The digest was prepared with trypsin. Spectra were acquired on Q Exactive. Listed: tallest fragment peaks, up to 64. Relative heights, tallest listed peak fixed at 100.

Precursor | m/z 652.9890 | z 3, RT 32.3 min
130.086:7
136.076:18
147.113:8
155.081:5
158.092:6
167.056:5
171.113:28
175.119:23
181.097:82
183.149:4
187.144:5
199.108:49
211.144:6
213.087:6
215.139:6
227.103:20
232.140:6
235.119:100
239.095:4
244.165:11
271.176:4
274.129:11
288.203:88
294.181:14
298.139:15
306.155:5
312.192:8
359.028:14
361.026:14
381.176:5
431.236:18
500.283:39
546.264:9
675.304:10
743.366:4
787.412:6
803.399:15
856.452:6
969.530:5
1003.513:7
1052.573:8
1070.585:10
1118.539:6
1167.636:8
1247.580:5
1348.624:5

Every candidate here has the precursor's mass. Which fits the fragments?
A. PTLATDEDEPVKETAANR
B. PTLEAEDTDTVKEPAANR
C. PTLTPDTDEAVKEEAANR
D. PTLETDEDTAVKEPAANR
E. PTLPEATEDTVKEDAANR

Select E (PTLPEATEDTVKEDAANR). Ion matches (b and y): 4 for A, 4 for B, 4 for C, 4 for D and 11 for E.

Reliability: confident, 99%
Identified fragments: 158.092 y1-NH3, 171.113 a2, 175.119 y1, 181.097 b2-H2O, 199.108 b2, 294.181 b3-H2O, 298.139 internal-PEA, 312.192 b3, 431.236 y4, 546.264 y5, 675.304 y6, 803.399 y7, 1003.513 y9, 1118.539 y10, 1247.580 y11, 1348.624 y12